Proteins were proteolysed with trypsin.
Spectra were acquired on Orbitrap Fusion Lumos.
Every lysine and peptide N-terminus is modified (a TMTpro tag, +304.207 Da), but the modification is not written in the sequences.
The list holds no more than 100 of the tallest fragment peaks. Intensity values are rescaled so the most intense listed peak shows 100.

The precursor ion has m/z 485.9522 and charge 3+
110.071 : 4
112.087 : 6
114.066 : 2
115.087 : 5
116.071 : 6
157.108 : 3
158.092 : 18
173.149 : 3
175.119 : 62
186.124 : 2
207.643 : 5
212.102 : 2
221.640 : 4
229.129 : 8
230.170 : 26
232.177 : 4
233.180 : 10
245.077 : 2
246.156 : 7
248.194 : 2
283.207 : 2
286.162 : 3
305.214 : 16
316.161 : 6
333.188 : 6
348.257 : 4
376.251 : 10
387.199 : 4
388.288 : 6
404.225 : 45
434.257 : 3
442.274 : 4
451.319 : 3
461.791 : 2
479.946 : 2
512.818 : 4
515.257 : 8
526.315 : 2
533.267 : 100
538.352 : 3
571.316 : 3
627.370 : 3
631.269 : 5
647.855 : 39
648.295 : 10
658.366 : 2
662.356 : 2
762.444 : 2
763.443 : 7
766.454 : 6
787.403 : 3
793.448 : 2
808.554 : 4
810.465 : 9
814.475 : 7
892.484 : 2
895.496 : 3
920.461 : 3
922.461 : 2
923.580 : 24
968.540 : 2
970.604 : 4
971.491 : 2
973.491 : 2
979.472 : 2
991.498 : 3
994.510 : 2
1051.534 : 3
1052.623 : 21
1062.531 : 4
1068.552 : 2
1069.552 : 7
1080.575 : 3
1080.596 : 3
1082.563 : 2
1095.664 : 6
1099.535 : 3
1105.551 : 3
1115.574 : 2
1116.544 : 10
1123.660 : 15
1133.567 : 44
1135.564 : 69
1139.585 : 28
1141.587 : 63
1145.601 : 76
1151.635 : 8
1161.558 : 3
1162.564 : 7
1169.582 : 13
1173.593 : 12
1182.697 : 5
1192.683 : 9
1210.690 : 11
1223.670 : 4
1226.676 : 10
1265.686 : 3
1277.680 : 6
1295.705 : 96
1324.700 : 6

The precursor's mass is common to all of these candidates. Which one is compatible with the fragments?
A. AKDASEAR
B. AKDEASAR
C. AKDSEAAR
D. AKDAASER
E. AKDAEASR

The answer is B.

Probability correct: 0.99
Peaks accounted for: y5 at 533.267 | y1 at 175.119 | y4 at 404.225 | b3 at 923.580 | b4 at 1052.623 | y1-NH3 at 158.092 | tag ion at 305.214 | b5 at 1123.660 | b6 at 1210.690 | b1 at 376.251 | y6 at 648.295 | b6-H2O at 1192.683 | y5-H2O at 515.257 | y2-NH3 at 229.129 | y2 at 246.156 | y3 at 333.188 | immonium R-NH3 at 112.087 | y3-NH3 at 316.161 | a5 at 1095.664 | a6 at 1182.697 | y6-NH3 at 631.269 | b2 at 808.554 | a1 at 348.257 | y4-NH3 at 387.199 | y1-H2O at 157.108 | y7 at 1080.596 | precursor-H2O³⁺ at 479.946